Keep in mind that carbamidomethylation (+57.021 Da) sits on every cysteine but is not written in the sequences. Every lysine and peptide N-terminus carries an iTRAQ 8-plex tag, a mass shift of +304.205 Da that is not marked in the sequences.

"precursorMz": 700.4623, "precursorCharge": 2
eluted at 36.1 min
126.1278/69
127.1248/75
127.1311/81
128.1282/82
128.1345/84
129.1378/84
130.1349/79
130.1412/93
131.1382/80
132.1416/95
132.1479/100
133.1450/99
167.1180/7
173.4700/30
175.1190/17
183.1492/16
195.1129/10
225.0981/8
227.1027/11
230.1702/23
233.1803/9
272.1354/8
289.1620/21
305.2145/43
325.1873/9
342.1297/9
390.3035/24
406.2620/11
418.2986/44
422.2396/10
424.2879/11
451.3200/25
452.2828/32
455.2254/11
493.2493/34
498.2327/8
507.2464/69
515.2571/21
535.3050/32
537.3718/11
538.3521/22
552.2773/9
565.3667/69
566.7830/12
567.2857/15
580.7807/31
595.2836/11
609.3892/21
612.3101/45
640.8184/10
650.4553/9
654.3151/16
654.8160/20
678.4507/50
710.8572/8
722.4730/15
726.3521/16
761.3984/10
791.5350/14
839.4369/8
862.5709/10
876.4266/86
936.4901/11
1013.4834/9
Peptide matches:
1) FLILASK | 90%
Mods: only the fixed ones
Elemental formula: C53[13C]14H114N14[15N]2O15
Theoretical neutral mass: 1398.9060 Da
Precursor mass error: +2.9 ppm
From protein: Superkiller protein 3 (SKI3, P17883)
Position in protein: 922-928
Protein's organism: Saccharomyces cerevisiae
Precursor neutral mass: 1398.910 Da
Residues whose order the peaks leave open: none
Ion assignments:
| m/z | ion |
|---|---|
| 565.3667 | b2 |
| 678.4507 | b3 |
| 305.2145 | whole tag |
| 452.2828 | b1 |
| 451.3200 | y1 |
| 538.3521 | y2 |
| 609.3892 | y3 |
| 722.4730 | y4 |
| 791.5350 | b4 |
| 424.2879 | a1 |
| 537.3718 | a2 |
| 862.5709 | b5 |
| 650.4553 | a3 |

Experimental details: The origin of the sample is Saccharomyces cerevisiae. The proteins had been digested by trypsin. MS2 fragmentation method: HCD.